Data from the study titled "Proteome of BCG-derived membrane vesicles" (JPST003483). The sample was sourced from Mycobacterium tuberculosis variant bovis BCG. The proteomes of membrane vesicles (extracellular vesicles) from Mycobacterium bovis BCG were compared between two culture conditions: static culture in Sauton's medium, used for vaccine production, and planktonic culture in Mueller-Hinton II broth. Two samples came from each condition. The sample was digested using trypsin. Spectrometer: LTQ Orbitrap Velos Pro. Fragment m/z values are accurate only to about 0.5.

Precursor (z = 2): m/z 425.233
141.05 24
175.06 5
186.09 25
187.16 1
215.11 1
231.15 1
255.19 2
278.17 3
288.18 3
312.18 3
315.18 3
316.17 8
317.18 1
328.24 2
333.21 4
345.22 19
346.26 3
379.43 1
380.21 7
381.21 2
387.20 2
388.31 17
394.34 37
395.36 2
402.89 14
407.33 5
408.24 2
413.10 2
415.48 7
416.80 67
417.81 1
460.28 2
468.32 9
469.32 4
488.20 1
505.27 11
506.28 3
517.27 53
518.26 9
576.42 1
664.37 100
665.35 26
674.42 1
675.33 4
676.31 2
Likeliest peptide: K(cam)FGDAVR
Certainty: low, 45%
Competing matches: (cam)-KFGDAVR (low, 45%)
Positional isomers that this scan does not fully resolve.
Organism: Mycobacterium tuberculosis
Peak identities for the leading candidate: y1 = 175.06, b2-H2O = 315.18, b2-NH3 = 316.17, b2 = 333.21, y3 = 345.22, y4 = 460.28, b4 = 505.27, b4 isotope = 506.28, y5 = 517.27, y5 isotope = 518.26, y6 = 664.37, y6 isotope = 665.35, b6 = 675.33